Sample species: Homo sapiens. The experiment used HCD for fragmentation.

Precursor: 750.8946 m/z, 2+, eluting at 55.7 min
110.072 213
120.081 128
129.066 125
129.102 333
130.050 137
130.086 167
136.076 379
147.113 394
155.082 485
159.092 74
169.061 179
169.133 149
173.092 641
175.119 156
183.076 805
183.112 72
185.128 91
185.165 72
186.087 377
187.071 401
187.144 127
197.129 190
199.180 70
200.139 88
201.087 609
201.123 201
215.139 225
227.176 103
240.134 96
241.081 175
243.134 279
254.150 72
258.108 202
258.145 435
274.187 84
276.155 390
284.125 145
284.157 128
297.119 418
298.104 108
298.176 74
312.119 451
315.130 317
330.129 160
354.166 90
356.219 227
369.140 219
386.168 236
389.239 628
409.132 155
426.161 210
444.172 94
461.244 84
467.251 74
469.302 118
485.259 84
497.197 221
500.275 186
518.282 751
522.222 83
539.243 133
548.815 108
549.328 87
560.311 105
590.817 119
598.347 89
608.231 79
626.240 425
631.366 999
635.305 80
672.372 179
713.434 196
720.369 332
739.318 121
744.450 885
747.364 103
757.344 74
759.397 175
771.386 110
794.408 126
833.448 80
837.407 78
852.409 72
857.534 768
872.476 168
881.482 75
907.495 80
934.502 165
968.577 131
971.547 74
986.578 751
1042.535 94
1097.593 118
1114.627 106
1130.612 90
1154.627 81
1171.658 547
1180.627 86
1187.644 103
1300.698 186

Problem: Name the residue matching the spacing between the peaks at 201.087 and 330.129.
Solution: It works out to 129.042, which fits glutamate (E) (residue mass 129.043).

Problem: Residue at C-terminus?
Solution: Lysine, written K.

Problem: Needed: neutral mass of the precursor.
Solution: Multiplying (m/z − 1.00728) by 2 gives a neutral mass of 1499.775 Da.

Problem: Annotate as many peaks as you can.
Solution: y1 +K at 147.113, y2 +E at 276.155, y3 +L at 389.239, y4 +E at 518.282, y5 +L at 631.366, y6 +L at 744.450, y7 +L at 857.534, y8 +E at 986.578, y9 +Q at 1114.627, y10 +G at 1171.658, y11 +E at 1300.698, b2 +EA at 201.087, b3 +E at 330.129, y1-H2O at 129.102, y1-NH3 at 130.086, y2-H2O at 258.145, y4-H2O at 500.275, y9-H2O^2+ at 548.815, y10-NH3 at 1154.627, b2-H2O at 183.076, b3-H2O at 312.119, b4-H2O at 369.140, b5-H2O at 497.197, b6-H2O at 626.240, b7-H2O at 739.318, b8-H2O at 852.409, a2 at 173.092, int(EG-H2O) at 169.061, int(GQ) at 186.087, int(EG) at 187.071, int(LL-CO) at 199.180, int(EL-CO) at 215.139, int(LL) at 227.176, int(EL) at 243.134, int(QE) at 258.108, int(EGQ-H2O) at 297.119, int(EGQ) at 315.130, int(ELL) at 356.219, int(AEGQ) at 386.168, int(EGQE) at 444.172, int(ELLL) at 469.302, int(LELE) at 485.259

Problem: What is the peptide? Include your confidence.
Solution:
1) EAEGQELLLELEK	very strong, 99%

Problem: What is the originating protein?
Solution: Disintegrin and metalloproteinase domain-containing protein 33 (ADAM33, Q9BZ11), residues 71 to 83.

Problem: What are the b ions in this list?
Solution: b2 and b3.

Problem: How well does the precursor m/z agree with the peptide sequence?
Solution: Theoretical m/z = 750.8932, thus error = +1.8 ppm.

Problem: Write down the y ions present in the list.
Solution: y1, y2, y3, y4, y5, y6, y7, y8, y9, y10 and y11.